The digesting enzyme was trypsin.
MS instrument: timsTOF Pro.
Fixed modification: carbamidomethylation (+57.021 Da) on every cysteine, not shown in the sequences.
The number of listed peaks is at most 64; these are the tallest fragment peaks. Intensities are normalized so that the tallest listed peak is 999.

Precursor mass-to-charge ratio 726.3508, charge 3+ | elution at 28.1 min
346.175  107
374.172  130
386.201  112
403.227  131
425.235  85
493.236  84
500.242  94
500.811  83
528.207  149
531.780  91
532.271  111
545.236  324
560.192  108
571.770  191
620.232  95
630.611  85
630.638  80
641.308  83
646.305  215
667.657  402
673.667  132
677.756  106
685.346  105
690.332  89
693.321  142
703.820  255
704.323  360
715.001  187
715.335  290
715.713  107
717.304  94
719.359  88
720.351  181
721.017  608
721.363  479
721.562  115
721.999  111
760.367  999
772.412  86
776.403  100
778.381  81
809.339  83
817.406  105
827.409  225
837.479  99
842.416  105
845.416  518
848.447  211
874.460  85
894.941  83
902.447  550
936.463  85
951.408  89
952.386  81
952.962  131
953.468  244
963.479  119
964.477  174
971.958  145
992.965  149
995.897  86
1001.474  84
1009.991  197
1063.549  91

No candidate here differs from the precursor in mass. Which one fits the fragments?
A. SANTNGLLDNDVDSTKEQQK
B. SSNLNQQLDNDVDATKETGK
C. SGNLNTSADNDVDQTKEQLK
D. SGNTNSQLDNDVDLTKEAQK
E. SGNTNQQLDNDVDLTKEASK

Answer: A
Matched fragment ions of the b and y series: 14 for A, 1 for B, 0 for C, 0 for D and 0 for E.

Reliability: secure, 99%
Assignments: {"a4": 346.175, "b4": 374.172, "y3-NH3": 386.201, "y3": 403.227, "b6-NH3": 528.207, "y9^2": 531.780, "y4": 532.271, "b6": 545.236, "y11^2": 646.305, "y12^2": 703.820, "y12^2 iso1": 704.323, "precursor-H2O^3": 720.351, "y13^2": 760.367, "y15^2": 845.416, "y7": 848.447, "y16^2": 902.447, "y17^2": 952.962, "y17^2 iso1": 953.468, "y8": 963.479, "y18-NH3^2": 1001.474, "y18^2": 1009.991}